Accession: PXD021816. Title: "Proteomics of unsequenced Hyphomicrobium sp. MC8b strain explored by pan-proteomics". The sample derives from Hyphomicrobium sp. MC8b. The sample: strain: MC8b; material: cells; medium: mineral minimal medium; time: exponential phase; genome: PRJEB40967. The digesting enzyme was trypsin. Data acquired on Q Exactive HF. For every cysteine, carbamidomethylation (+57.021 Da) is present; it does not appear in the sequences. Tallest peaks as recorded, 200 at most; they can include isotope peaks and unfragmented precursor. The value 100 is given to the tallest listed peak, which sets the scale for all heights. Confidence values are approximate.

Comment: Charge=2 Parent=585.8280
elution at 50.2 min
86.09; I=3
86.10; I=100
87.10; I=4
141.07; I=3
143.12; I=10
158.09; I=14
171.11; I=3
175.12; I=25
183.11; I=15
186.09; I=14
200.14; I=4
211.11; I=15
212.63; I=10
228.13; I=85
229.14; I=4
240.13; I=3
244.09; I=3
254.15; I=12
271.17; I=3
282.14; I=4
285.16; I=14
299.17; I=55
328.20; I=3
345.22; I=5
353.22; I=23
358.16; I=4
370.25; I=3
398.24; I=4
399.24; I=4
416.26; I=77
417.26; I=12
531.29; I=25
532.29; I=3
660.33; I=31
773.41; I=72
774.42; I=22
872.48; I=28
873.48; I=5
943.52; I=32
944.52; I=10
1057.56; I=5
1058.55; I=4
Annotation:
175.12 → y1
345.22 → y3
416.26 → y4
531.29 → y5
660.33 → y6
773.41 → y7
872.48 → y8
943.52 → y9
1057.56 → y10
228.13 → b2
299.17 → b3
398.24 → b4
158.09 → y1-NH3
328.20 → y3-NH3
399.24 → y4-NH3
211.11 → b2-NH3
282.14 → b3-NH3
200.14 → a2
271.17 → a3
143.12 → int. AV-CO
171.11 → int. AV
186.09 → int. NA
244.09 → int. DAG
285.16 → int. NAV
358.16 → int. IED
86.10 → imm L/I
87.10 → imm L/I 13C
229.14 → b2 13C
417.26 → y4 13C
774.42 → y7 13C
873.48 → y8 13C
944.52 → y9 13C
Rank 1: INAVIEDAGLR - secure
Modifications: none | Molecular formula: C50H87N15O17 | Calculated monoisotopic mass: 1169.6404 Da | Precursor mass error: +0.9 ppm | Bond coverage: 9 of 10 | From protein: Nucleoside diphosphate kinase (ndk, A0A1I7NQA4) | Order taken from the database: G9-L10